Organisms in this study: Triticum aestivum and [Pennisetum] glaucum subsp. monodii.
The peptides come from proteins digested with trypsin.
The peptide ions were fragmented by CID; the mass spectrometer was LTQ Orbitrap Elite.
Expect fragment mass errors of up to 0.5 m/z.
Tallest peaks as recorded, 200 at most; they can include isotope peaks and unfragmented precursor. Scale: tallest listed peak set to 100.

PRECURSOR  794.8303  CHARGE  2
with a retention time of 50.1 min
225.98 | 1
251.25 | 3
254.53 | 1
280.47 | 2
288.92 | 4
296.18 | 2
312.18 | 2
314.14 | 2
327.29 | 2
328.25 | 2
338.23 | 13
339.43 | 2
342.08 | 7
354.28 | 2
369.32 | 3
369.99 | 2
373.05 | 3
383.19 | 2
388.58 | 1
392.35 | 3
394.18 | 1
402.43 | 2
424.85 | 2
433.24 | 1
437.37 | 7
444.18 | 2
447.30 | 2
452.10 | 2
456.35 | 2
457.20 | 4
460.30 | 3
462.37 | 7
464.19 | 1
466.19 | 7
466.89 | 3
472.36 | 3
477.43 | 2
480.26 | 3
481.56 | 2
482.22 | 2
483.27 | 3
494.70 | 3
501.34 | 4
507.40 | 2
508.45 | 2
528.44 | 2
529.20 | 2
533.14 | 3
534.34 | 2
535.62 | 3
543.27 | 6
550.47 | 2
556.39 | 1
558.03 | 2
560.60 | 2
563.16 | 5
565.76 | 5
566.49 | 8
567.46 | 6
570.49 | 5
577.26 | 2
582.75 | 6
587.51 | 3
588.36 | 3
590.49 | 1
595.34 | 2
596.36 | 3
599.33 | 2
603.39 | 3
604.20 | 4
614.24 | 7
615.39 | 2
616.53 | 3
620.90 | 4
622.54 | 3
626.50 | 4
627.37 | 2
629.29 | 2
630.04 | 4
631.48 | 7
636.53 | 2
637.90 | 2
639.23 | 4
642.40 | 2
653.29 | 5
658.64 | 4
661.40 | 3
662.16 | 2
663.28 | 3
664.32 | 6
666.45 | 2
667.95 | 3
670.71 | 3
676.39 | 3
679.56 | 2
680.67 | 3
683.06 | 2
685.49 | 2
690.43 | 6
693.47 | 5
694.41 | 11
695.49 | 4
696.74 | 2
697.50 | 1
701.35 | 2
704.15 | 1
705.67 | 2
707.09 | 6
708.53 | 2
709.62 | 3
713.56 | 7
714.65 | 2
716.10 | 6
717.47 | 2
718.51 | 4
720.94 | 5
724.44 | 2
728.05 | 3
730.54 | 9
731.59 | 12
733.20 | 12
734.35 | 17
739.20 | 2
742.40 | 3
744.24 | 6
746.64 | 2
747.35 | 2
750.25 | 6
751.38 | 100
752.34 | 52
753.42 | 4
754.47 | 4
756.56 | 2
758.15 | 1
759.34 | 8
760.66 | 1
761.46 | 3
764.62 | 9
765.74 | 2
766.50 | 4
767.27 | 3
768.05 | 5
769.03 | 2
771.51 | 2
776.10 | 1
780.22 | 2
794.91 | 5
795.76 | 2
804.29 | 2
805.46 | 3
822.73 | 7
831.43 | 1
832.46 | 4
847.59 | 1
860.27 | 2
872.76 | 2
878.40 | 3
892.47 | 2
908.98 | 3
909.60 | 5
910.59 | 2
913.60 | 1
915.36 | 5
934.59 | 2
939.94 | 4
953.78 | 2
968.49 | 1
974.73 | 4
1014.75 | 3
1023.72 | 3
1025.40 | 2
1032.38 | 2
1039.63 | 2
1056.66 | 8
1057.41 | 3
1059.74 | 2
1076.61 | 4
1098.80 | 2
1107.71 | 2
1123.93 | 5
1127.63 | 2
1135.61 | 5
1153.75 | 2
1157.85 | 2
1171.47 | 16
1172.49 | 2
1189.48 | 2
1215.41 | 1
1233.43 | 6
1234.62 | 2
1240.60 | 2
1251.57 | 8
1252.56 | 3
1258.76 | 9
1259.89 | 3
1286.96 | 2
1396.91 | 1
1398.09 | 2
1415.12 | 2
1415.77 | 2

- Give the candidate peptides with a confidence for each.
  SNESDM(ox)SQQEVYR - 0.99

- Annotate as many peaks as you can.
  314.14: b3-NH3
338.23: y2
437.37: y3
566.49: y4
663.28: b6-NH3
694.41: y5
695.49: y5 iso1
751.38: y12 2+
878.40: b8-NH3
909.60: y7
910.59: y7 iso1
1056.66: y8
1171.47: y9
1172.49: y9 iso1
1251.57: b11
1252.56: b11 iso1
1258.76: y10
1259.89: y10 iso1

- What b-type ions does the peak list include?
  b11.

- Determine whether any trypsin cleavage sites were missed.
  Zero missed sites.